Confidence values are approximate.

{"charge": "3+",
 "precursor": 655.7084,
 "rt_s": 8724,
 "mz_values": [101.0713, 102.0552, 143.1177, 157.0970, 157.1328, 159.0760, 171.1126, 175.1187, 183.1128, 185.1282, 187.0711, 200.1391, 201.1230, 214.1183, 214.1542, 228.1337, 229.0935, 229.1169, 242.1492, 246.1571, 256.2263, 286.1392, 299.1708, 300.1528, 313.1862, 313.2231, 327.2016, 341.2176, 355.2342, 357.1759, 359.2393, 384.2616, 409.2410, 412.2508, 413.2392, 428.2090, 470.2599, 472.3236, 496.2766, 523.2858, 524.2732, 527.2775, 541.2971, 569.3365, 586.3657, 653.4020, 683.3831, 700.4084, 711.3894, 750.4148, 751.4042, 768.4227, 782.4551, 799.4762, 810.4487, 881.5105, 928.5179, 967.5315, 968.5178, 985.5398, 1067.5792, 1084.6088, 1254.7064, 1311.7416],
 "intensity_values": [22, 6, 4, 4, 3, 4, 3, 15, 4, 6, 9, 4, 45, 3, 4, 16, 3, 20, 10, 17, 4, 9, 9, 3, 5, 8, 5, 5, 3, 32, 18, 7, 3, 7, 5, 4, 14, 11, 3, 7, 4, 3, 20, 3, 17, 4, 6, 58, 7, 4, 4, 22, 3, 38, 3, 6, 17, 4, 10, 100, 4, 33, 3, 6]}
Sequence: DLQLALGGIVGEVNNLLAR (0.99)
Elemental formula: C86H149N25O27; Calculated mass: 1964.1055 Da; Matched intensity: 92%; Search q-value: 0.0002; Residues the ladder does not order: D1-L2
Matched peaks:
  101.0713 immonium Q
  102.0552 immonium E
  143.1177 int(LG-CO)
  157.0970 int(VG)
  157.1328 int(LA-CO)
  159.0760 int(GE-CO)
  171.1126 int(LG)
  175.1187 y1
  185.1282 int(LA)
  187.0711 int(GE)
  200.1391 int(NL-CO)
  201.1230 a2
  214.1183 int(VN)
  214.1542 int(LQ-CO)
  228.1337 int(NL)
  229.0935 int(NN)
  229.1169 b2
  242.1492 int(LQ)
  246.1571 y2
  286.1392 int(VGE)
  299.1708 int(ALGG)
  313.1862 int(QLA)
  327.2016 int(GGIV)
  341.2176 int(NLL)
  355.2342 int(LQL)
  357.1759 b3
  359.2393 y3
  470.2599 b4
  472.3236 y4
  523.2858 b5-H2O
  524.2732 b5-NH3
  541.2971 b5
  569.3365 y5-NH3
  586.3657 y5
  683.3831 y6-NH3
  700.4084 y6
  750.4148 b8-H2O
  751.4042 b8-NH3
  768.4227 b8
  782.4551 y7-NH3
  799.4762 y7
  881.5105 b9
  928.5179 y8
  967.5315 y9-H2O
  968.5178 y9-NH3
  985.5398 y9
  1067.5792 y10-NH3
  1084.6088 y10
  1254.7064 y12
  1311.7416 y13

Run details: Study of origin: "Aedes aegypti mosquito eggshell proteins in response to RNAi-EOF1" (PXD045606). Organism(s): Aedes aegypti aegypti. Experimental condition: material: eggshell from mature ovarian follicles; extract: 6 M guanidine hydrochloride extraction, gel band; time: 4 days after blood meal. Peptides were produced with trypsin as the protease. Spectra from Q Exactive Plus.